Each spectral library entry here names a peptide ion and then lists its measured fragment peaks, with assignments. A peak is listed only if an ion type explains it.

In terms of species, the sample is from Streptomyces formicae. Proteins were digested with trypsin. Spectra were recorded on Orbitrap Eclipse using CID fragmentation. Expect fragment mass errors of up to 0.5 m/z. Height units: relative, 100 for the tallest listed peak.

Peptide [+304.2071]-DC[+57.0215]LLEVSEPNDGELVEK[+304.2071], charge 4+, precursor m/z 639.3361
451.32 42 y1+
517.78 92 b6++
552.27 20 a2+
580.34 86 y2+ or b2+
616.83 56 b8-H2O++
626.25 19 b8++
652.82 100 y9++
679.49 15 y3+
693.39 12 b3+
760.83 41 y11++
806.49 13 b4+
935.43 18 b5+
1250.60 15 b8+
Confidence: 0.99

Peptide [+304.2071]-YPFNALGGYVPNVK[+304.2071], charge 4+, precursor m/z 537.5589
381.24 62 y4++
449.22 68 b5++
451.27 47 y1+
452.30 9 y1+ iso1
468.28 7 b1+
505.78 95 b6++
550.42 6 y2+
569.33 100 y8++
625.86 26 y9++
644.37 13 b9++
661.37 3 y10++
693.84 18 b10++
712.51 8 b3+
718.50 5 y11++
761.52 16 y4+
762.44 5 y4+ iso1
826.36 4 b4+
897.51 10 b5+
898.47 8 b5+ iso1
Confidence: 0.99

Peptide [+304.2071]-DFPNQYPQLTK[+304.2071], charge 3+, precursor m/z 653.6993
226.08 10 y1++
436.73 14 y5-H2O++
445.73 100 y5++
451.34 43 y1+
452.32 13 y1+ iso1
453.73 27 b5++
527.75 12 y6++
535.26 41 b6++
552.35 61 y2+
553.35 16 y2+ iso1
567.31 8 b2+
636.32 12 a3+
665.40 17 y3+
666.37 7 y3+ iso1
704.80 42 b9++
754.88 11 b10++
775.44 6 y4-H2O+
890.59 47 y5+
891.56 31 y5+ iso1
906.43 16 b5+
1069.50 71 b6+
Confidence: 0.99